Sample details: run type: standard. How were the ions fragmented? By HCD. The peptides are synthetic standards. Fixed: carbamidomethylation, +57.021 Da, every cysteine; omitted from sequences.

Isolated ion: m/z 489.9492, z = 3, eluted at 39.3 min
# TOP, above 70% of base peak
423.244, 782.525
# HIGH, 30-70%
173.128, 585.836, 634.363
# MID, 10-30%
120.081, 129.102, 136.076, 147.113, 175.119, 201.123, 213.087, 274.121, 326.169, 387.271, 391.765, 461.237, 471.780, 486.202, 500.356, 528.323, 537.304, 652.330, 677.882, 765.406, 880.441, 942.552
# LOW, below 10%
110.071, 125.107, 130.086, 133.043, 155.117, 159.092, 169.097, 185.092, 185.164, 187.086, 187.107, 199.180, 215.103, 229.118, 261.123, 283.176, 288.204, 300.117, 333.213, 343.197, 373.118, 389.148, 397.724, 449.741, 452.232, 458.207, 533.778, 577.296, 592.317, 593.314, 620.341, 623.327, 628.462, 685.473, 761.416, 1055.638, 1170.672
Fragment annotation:
ion	m/z
y7	782.525
y11 3+	423.244
y11 2+	634.363
y10 2+	585.836
a2	173.128
b2	201.123
y8 2+	471.780
y4	500.356
internal-PD	213.087
internal-PDLC	486.202
y8	942.552
internal-PDL	326.169
y9 2+	528.323
y3	387.271
y7 2+	391.765
y1	175.119
y12 2+	677.882
internal-LC	274.121
internal-SP	185.092
y6	685.473
Imm-C(cam)	133.043
y9	1055.638
y2	288.204
y10	1170.672
internal-DLC	389.148
internal-PGK	283.176
internal-SPD	300.117
internal-DL	229.118
Proposed sequence: LSPDLCPGKIVLR
Confidence: 99%
PTMs: only the fixed ones | Formula: C65H114N18O18S | Mass error: -1.5 ppm | Explained intensity: 67% | Backbone bonds with an ion: 11 of 12 | Observed mass: 1466.826 Da | Order not shown by the fragments: G8-K9